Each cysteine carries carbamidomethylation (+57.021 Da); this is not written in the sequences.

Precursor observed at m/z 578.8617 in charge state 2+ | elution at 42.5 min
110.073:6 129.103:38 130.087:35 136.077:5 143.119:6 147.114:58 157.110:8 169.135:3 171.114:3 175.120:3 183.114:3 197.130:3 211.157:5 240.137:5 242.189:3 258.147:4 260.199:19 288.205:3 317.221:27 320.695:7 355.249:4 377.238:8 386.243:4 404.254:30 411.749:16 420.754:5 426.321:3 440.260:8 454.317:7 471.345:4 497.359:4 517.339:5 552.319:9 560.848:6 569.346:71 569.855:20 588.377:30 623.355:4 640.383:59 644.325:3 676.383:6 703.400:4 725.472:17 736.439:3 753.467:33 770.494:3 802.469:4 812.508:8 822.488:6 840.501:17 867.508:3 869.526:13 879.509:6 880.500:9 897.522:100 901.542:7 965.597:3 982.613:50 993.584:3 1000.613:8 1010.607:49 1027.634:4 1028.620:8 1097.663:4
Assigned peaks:
147.114 → y1
260.199 → y2
317.221 → y3
404.254 → y4
517.339 → y5
588.377 → y6
703.400 → y7
802.469 → y8
901.542 → y9
1000.613 → y10
355.249 → b3
454.317 → b4
569.346 → b5
640.383 → b6
320.695 → b6^2
753.467 → b7
377.238 → b7^2
840.501 → b8
420.754 → b8^2
897.522 → b9
1010.607 → b10
129.103 → y1-18
130.087 → y1-17
242.189 → y2-18
386.243 → y4-18
552.319 → b5-17
623.355 → b6-17
736.439 → b7-17
822.488 → b8-18
411.749 → b8-18^2
879.509 → b9-18
880.500 → b9-17
440.260 → b9-18^2
993.584 → b10-17
426.321 → a4
725.472 → a7
812.508 → a8
869.526 → a9
982.613 → a10
569.855 → precursor-18^2
143.119 → int. GL-28
171.114 → int. GL
240.137 → int. LSG-18
258.147 → int. LSG
Hits:
- RVVVDALSGLK - 99%
Calculated mass: 1155.6976 Da
Mass error: +9.8 ppm
Cleavages seen: 10 of 10
Source protein: Creatine kinase U-type, mitochondrial (CKMT1A, P12532)
Position in protein: 189-199
Precursor neutral mass: 1155.709 Da
Order not fixed by the main ion series: none

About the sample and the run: Source organism: Homo sapiens. Frag. method: HCD.